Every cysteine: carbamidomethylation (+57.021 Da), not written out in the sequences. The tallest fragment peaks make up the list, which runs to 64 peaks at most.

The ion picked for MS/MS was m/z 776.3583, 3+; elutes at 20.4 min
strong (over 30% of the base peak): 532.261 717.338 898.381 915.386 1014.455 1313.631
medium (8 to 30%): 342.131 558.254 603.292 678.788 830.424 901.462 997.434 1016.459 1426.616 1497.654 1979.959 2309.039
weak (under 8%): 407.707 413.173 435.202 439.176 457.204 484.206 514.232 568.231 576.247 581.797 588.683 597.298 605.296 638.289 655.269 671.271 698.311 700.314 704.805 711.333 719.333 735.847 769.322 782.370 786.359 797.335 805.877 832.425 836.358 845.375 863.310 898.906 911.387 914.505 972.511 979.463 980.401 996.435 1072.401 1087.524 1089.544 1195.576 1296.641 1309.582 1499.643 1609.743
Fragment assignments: 342.131 internal PED | 435.202 y3 | 457.204 internal NEVN | 484.206 internal PEDAA | 532.261 y4 | 558.254 b6 | 603.292 y5 | 655.269 b7-NH3 | 700.314 y6-NH3 | 717.338 y6 | 769.322 b8-NH3 | 830.424 y7 | 901.462 y8 | 915.386 b9 | 972.511 y9 | 996.435 b10-H2O | 997.434 b10-NH3 | 1014.455 b10 | 1087.524 y10 | 1313.631 y12 | 1426.616 b14 | 1497.654 b15
Proposed peptides:
1. SAGNEVNNEVPEDAAINAPCQK [99%]
PTMs: only the fixed ones | Chemical formula: C94H151N29O38S | Monoisotopic mass: 2326.0496 Da | Intensity explained: 69% | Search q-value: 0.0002 | Residues the ladder does not order: S1-V6, N7-E9, P11-E12, C20-K22

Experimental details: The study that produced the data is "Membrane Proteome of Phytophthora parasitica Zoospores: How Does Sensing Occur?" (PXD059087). Sample source (organism): Phytophthora nicotianae. Recorded for this sample: material: zoospore flagella membrane fraction; time: zoospore stage; medium: V8 liquid medium, then 2% water agar for 7 days, zoospores released in water; extract: membrane-enriched (Mem-PER), SDS-PAGE gel band in-gel tryptic digest. Enzyme used for proteolysis: trypsin. Source instrument: timsTOF Pro.